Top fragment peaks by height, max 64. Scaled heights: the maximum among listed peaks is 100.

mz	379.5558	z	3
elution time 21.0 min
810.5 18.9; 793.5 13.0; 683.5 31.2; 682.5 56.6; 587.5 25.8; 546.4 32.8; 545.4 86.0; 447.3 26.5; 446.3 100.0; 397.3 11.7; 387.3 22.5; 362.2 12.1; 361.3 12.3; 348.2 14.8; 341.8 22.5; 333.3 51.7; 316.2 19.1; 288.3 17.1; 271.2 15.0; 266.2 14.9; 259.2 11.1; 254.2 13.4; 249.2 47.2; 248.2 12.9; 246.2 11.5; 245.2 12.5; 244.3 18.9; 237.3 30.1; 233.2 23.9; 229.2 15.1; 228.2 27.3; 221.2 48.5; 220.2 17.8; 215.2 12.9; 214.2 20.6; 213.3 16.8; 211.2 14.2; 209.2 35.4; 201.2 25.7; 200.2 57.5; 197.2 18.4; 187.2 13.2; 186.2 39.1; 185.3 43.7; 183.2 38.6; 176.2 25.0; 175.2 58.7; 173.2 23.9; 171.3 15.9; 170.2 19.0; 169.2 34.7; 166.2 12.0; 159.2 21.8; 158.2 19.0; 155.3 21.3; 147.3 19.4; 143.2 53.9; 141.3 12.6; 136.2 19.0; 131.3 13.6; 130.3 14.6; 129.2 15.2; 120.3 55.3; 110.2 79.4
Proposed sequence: VNLQHVLGTR [0.99]
Modified residues: none
Precursor error: -0.5 ppm
Bonds covered: 7 of 9
Protein match: Failed axon connections isoform X1 (409643, A0A7M7R726)
Position in protein: 201-210
Precursor neutral mass: 1135.646 Da
Fragment assignments: 110.2 [H immonium], 175.2 [y1], 214.2 [b2], 259.2 [y2-17], 316.2 [y3-17], 333.3 [y3], 341.8 [y6^2+], 446.3 [y4], 447.3 [y4 iso1], 545.4 [y5], 546.4 [y5 iso1], 682.5 [y6], 683.5 [y6 iso1], 793.5 [y7-17], 810.5 [y7]

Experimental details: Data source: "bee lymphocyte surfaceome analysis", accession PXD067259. This one is from Apis mellifera. Conditions of this sample: material: hemocytes; extract: cell-surface tryptic shaving peptides. The peptides result from digestion with trypsin. For these measurements the instrument was Orbitrap Exploris 240 and fragmentation was done by HCD. Fragment tolerance: 0.5 m/z.